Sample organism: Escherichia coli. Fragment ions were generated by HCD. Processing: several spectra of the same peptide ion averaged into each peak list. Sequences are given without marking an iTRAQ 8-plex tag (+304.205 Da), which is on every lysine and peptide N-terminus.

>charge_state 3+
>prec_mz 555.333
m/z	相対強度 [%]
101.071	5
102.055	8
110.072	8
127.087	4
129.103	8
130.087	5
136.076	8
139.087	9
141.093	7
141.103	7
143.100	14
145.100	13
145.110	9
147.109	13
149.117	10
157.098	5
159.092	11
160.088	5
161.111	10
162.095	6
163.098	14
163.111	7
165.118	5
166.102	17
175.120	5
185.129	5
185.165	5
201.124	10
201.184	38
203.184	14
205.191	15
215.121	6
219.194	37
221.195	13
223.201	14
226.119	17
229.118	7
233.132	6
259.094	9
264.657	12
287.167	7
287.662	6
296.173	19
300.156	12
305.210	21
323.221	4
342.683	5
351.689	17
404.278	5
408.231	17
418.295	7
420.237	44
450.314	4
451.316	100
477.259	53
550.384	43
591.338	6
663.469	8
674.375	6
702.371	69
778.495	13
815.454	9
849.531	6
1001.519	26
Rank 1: N[+0.9840]GPQLADLVK
ID confidence: 99%
PTMs: deamidation on N1 | Calculated mass: 1662.9766 Da | Intensity explained: 45% | Protein match: Glutamate--tRNA ligase (gltX, P04805) | Position in protein: 336-345 | Taxon: Escherichia coli
Annotation: y1 = 451.32, y2 = 550.38, y3 = 663.47, y4 = 778.50, y5 = 849.53, b1 = 420.24, b2 = 477.26, b4 = 702.37, b5 = 815.45, b7 = 1001.52, a4 = 674.38, int(LAD) = 300.16, immonium Q = 101.07, whole tag = 305.21